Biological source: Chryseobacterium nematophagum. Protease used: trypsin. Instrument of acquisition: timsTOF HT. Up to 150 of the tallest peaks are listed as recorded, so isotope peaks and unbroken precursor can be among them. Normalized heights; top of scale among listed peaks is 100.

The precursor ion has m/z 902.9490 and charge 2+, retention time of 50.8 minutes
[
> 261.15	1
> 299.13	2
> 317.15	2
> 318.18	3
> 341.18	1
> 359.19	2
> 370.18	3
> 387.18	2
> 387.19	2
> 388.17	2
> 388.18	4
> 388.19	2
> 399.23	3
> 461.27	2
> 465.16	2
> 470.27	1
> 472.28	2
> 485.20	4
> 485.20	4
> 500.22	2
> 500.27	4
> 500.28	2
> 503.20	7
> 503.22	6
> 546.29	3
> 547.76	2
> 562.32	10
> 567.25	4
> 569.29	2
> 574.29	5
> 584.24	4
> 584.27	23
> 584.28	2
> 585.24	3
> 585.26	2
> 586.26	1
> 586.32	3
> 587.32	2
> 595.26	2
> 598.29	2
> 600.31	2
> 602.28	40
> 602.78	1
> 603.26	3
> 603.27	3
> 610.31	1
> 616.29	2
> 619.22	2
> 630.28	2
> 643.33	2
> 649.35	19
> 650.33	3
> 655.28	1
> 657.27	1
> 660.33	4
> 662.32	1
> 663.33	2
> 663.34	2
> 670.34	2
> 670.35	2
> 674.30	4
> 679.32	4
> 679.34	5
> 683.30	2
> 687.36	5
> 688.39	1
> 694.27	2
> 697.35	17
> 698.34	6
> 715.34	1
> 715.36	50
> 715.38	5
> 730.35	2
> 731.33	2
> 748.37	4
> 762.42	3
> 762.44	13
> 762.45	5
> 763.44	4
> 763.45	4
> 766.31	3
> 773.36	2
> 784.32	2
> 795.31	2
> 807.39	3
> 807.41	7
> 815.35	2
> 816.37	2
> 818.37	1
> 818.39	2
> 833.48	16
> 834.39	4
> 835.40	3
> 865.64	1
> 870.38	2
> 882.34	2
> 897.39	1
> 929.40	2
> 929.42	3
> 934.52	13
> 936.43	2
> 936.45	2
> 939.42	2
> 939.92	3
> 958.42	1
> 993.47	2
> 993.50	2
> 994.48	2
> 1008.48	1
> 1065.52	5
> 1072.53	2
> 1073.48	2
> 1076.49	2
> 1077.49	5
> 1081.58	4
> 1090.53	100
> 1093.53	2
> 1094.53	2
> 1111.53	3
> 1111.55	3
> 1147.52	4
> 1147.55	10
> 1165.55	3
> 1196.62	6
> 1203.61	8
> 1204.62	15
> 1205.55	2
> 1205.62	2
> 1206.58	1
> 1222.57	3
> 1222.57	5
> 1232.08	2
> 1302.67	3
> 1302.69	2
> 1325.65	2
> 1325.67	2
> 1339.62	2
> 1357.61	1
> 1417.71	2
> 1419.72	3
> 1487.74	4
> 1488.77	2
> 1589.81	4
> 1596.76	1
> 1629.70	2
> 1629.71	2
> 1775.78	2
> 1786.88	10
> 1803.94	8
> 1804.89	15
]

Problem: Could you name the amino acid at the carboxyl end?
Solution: Lysine, i.e. K.

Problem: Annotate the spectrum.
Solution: 261.15 -> y3 | 299.13 -> b3-H2O | 317.15 -> b3 | 318.18 -> y4 | 370.18 -> b4-H2O | 388.18 -> b4 | 485.20 -> b5-H2O | 503.20 -> b5 | 546.29 -> y6 | 574.29 -> a6 | 584.27 -> b6-H2O | 585.26 -> b6-NH3 | 602.28 -> b6 | 643.33 -> y12-NH3 2+ | 660.33 -> y7 | 687.36 -> a7 | 697.35 -> b7-H2O | 698.34 -> b7-NH3 | 715.36 -> b7 | 773.36 -> internal PWFNQ[Deamidated]V | 807.41 -> y8 | 993.47 -> y9 | 994.48 -> y9 isotope | 1090.53 -> y10 | 1203.61 -> y11 | 1302.69 -> y12 | 1417.71 -> y13 | 1487.74 -> b13 | 1488.77 -> y14 | 1589.81 -> y15 | 1804.89 -> parent

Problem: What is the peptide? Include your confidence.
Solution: SQTADVIPWFNQ[Deamidated]VGGGK - very likely, 90%; else SQTADVIPWFN[Deamidated]QVGGGK - long shot, 5%

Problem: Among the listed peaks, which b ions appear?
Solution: b3, b4, b5, b6, b7 and b13.

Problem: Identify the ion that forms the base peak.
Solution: m/z 1090.53 is y10: the last 10 residues (PWFNQVGGGK), charge 1+.

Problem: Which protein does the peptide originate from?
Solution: DUF4237 domain-containing protein (D1631_10830, A0A3M7TFN2), residues 173 to 189 (not unique: other genes encoding it, 1).